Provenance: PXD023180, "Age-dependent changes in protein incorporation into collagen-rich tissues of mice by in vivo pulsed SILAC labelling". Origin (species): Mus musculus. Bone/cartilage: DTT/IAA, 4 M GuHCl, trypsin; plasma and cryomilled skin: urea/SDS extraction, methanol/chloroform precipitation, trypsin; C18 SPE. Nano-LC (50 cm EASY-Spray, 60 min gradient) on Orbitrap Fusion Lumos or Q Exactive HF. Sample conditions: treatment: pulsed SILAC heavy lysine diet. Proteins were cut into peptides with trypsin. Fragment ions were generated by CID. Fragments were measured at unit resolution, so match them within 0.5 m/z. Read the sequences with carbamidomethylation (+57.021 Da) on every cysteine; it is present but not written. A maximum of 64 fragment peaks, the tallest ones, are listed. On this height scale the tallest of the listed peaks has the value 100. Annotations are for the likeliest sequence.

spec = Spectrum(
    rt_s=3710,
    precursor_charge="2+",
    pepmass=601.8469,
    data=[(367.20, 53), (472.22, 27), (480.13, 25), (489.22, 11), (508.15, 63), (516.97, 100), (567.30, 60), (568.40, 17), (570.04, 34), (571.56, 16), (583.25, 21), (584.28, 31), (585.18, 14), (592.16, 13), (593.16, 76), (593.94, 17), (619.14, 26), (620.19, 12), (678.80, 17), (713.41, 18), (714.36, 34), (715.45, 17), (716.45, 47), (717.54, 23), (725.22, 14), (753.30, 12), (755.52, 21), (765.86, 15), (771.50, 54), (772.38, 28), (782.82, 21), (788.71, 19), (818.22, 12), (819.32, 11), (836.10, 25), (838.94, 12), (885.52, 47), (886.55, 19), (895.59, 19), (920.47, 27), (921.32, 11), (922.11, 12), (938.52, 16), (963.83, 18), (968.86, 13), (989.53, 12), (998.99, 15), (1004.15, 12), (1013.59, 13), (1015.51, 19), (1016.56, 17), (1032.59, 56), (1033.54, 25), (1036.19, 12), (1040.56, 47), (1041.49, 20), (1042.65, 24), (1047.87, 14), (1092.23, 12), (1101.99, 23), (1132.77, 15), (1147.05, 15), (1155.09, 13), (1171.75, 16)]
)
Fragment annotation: 367.20 (y3), 480.13 (y4), 567.30 (y5), 714.36 (y6), 771.50 (y7), 885.52 (y8), 1032.59 (y9), 516.97 (y9^2), 489.22 (b5), 1015.51 (y9-NH3), 472.22 (b5-NH3), 619.14 (b6-NH3), 920.47 (b9-NH3), 593.16 (prec-H2O^2), 568.40 (y5 M+1), 620.19 (b6-NH3 M+1), 715.45 (y6 M+1), 772.38 (y7 M+1), 886.55 (y8 M+1), 921.32 (b9-NH3 M+1), 1033.54 (y9 M+1)
Call: GIFNGFSITLK[+6.0201]
Assignment confidence: 99%
Bonds covered: 7 of 10
From protein: Solute carrier family 25 member 3 (Slc25a3, Q8VEM8)
Residues: 97-107
Taxon: Mus musculus
Measured neutral mass: 1201.679 Da
Residues the ladder does not order: G1-I2, T9-K11